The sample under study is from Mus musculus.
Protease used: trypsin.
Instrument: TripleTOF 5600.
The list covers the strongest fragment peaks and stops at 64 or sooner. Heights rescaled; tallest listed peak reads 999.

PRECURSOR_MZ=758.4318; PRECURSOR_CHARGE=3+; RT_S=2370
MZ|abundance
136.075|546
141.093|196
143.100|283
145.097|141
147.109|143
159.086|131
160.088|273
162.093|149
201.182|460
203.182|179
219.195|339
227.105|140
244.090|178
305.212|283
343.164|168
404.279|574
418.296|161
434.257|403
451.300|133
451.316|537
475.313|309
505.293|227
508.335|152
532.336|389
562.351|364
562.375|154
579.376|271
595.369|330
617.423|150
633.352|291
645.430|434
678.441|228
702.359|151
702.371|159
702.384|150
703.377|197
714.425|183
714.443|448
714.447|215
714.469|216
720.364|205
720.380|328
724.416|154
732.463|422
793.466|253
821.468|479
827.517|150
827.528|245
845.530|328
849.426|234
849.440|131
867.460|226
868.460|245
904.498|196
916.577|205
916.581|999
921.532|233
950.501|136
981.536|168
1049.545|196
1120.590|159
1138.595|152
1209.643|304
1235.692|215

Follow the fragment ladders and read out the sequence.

Converting the precursor at m/z 758.4318 (3+) to neutral mass gives 2272.274 Da.

Take water plus a proton (19.018) as the start and read the y series from the C-terminus:
y1 451.316: +432.298 = K(+304.21)
y2 579.376: +128.060 = Q
y3 678.441: +99.065 = V
y4 793.466: +115.025 = D
y5 921.532: +128.066 = Q
Delta (MH+ - last y): 1351.75 = an unassigned stretch

b series | from N-terminus | start H+ (1.007):
b1 404.279: +403.272 = V with the terminal +304.21
b2 475.313: +71.034 = A
b3 532.336: +57.023 = G
b4 645.430: +113.094 = L/I
b5 732.463: +87.033 = S
b6 845.530: +113.067 = L/I
b7 916.577: +71.047 = A

The complement of y 921.532 lies 436.18 from b 916.577: an unassigned stretch

Partial sequence: [iTRAQ8plex]-VAGLSLA[436.18 Da]QDVQK[iTRAQ8plex]. L = Leu or Ile.

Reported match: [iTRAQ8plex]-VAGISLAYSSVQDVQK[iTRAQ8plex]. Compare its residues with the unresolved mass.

YSSV weighs 436.196, for the gap of 436.18.
The peptide's calculated mass is 2272.289 Da.

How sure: 0.99
Peak identities: 404.279 [b1]; 136.075 [Imm-Y]; 451.316 [y1]; 645.430 [b4]; 732.463 [b5]; 532.336 [b3]; 562.351 [y2-17]; 845.530 [b6]; 475.313 [b2]; 305.212 [tag ion]; 579.376 [y2]; 793.466 [y4]; 827.528 [b6-18]; 921.532 [y5]; 678.441 [y3]; 714.447 [b5-18]; 1235.692 [b10-18]; 916.577 [b7]; 904.498 [y5-17]; 617.423 [a4]
Likely co-fragmented peptide: [iTRAQ8plex]-EAQSFISAAIEPESGK[iTRAQ8plex] (3+, m/z 758.08): 505.293 [b2]; 508.335 [y2]; 595.369 [y3]; 633.352 [b3]; 720.380 [b4]; 724.416 [y4]; 821.468 [y5]; 950.501 [y6]; 1138.595 [b8]; 1209.643 [b9]